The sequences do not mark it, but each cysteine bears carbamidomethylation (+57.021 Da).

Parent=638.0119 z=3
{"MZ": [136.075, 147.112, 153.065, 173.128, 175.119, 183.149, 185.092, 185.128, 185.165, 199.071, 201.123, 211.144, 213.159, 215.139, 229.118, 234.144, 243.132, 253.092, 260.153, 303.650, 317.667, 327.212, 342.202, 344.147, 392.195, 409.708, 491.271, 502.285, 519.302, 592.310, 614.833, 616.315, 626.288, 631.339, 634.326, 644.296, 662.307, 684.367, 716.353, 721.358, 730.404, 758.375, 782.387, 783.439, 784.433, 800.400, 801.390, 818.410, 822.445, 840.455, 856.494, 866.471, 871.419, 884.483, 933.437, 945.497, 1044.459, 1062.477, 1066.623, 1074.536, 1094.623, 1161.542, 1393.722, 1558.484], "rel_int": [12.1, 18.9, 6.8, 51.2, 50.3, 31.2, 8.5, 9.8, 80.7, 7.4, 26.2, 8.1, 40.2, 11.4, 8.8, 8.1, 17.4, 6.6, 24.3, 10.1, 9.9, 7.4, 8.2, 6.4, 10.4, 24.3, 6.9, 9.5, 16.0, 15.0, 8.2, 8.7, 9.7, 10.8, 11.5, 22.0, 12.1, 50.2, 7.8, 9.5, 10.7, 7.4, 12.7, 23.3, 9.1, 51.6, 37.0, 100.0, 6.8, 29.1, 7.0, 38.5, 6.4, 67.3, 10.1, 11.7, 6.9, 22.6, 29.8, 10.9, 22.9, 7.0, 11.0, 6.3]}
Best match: IGRIEDVTPIPSDSTRR (confidence 99%)
Formula: C80H138N26O28 | Calculated monoisotopic mass: 1911.0174 Da | Intensity explained: 64% | Cleavages seen: 10 of 16 | Protein: Small ribosomal subunit protein uS11 (RPS14, P62263) | Species: Homo sapiens | Precursor neutral mass: 1911.014 Da | Residues the ladder does not order: I1-R3, I4-D6, S14-R16
Peak assignments:
m/z 173.128: internal VT-CO
m/z 175.119: y1
m/z 183.149: internal PI-CO
m/z 185.092: internal PS
m/z 201.123: internal VT
m/z 211.144: internal PI
m/z 215.139: internal IE-CO
m/z 243.132: internal IE
m/z 260.153: y4++
m/z 317.667: y5++
m/z 327.212: b3
m/z 344.147: internal EDV
m/z 409.708: y7++
m/z 491.271: b9++
m/z 519.302: y4
m/z 614.833: y11++
m/z 616.315: y5-H2O
m/z 631.339: b12-NH3++
m/z 634.326: y5
m/z 644.296: internal PSDSTR
m/z 684.367: b6
m/z 721.358: y6
m/z 783.439: b7
m/z 800.400: y7-H2O
m/z 801.390: y7-NH3
m/z 818.410: y7
m/z 866.471: b8-H2O
m/z 884.483: b8
m/z 1066.623: a10
m/z 1094.623: b10
m/z 1393.722: b13

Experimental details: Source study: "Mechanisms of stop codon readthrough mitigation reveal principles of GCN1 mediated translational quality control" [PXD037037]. Organisms in this study: Caenorhabditis elegans and Homo sapiens. Digestion enzyme: trypsin. Data were collected with HCD fragmentation on Q Exactive HF.